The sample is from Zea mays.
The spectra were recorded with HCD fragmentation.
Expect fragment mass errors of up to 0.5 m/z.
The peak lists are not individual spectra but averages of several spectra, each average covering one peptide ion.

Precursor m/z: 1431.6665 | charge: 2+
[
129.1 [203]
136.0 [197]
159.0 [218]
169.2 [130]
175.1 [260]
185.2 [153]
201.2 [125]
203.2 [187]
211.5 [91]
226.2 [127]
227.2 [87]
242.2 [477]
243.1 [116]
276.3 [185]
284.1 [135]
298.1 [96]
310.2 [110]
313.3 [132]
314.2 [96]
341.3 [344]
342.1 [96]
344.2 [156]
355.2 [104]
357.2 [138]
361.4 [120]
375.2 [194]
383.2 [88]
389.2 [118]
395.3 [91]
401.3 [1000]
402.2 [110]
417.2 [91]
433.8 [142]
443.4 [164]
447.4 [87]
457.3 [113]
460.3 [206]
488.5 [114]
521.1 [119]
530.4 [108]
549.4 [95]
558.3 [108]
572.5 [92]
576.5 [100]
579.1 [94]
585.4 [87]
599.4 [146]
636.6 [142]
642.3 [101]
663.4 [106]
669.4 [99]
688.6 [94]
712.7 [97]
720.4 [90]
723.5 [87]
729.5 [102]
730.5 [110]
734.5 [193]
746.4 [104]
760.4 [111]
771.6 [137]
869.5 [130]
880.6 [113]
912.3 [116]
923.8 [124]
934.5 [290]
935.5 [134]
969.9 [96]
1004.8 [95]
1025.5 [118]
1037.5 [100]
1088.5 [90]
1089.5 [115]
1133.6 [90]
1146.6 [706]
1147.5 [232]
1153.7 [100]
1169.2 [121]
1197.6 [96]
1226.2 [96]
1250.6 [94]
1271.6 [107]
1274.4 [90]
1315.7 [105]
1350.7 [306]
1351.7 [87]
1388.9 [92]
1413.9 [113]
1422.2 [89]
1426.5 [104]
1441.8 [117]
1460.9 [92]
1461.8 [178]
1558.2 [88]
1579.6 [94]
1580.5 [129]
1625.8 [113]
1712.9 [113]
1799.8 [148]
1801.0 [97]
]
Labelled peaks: 175.1: y1; 401.3: y3; 663.4: y5; 734.5: y6; 1146.6: y10; 1350.7: y12; 1625.8: y14; 1712.9: y15; 1799.8: y16; 129.1: b2; 242.2: b3; 341.3: b4; 488.5: b5; 585.4: b6; 771.6: b8; 313.3: a4; 460.3: a5; 934.5: y8 or b9; 402.2: y3 M+1; 1147.5: y10 M+1; 1351.7: y12 M+1; 1801.0: y16 M+1
Interpretation: GAIVFPSVYESSFQGFPDAEAFDPER
Match confidence: 99%
Next best: n/a
PTMs: none
Theoretical neutral mass: 2861.3184 Da
Bond coverage: 15 of 25